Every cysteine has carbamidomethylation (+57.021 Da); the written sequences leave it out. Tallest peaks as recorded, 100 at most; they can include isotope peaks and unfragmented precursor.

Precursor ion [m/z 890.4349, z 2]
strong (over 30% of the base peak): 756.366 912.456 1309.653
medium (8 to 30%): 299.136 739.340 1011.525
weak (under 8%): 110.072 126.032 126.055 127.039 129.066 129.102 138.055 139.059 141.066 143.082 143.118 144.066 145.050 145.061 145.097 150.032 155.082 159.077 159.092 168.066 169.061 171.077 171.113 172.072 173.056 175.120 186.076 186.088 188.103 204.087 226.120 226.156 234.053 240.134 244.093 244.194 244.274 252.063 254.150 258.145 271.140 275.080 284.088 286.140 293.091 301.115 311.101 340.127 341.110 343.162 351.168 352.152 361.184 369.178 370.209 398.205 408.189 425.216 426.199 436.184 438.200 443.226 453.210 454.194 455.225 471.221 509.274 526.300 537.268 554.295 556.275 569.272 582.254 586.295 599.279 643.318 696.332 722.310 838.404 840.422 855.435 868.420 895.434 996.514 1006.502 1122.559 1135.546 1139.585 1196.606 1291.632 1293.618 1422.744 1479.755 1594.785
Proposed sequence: GQDGLP(+15.99)GQVGVP(+15.99)GPQGER
Chance of being right: 0.90
Modifications: oxidation on P6 and oxidation on P12 | Mass error: +0.3 ppm | Bond coverage: 15 of 17 | From protein: Fibrillar collagen NC1 domain-containing protein (A0A913YIW6) | Neutral mass: 1778.855 Da
Assigned peaks:
175.120 y1
361.184 y3
586.295 y5
643.318 y6
756.366 y7
855.435 y8
912.456 y9
1011.525 y10
1139.585 y11
1196.606 y12
1309.653 y13
1422.744 y14
1479.755 y15
1594.785 y16
186.088 b2
301.115 b3
471.221 b5
868.420 b9
1291.632 b14
569.272 y5-17
739.340 y7-17
838.404 y8-17
895.434 y9-17
1122.559 y11-17
169.061 b2-17
284.088 b3-17
340.127 b4-18
341.110 b4-17
453.210 b5-18
454.194 b5-17
1006.502 b11-18
443.226 a5
840.422 a9
143.082 int(P(+15.99)G-28)
143.118 int(GL-28)
145.061 int(DG-28)
155.082 int(GP)
171.077 int(P(+15.99)G)
171.113 int(GL)
173.056 int(DG)
226.120 int(PQ)
244.093 int(QD)
286.140 int(DGL)
299.136 int(P(+15.99)GQ)
398.205 int(P(+15.99)GQV)
455.225 int(P(+15.99)GQVG)
554.295 int(P(+15.99)GQVGV)
582.254 int(P(+15.99)GPQGE)

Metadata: Sample: Exaiptasia diaphana. Sample details: material: whole anemones; extract: TiO2 phosphopeptide enrichment after high pH fractionation. Peptides were produced with trypsin as the protease. These are deconvoluted peaks, so an ion of higher charge, the precursor included, can appear at its 1+ m/z.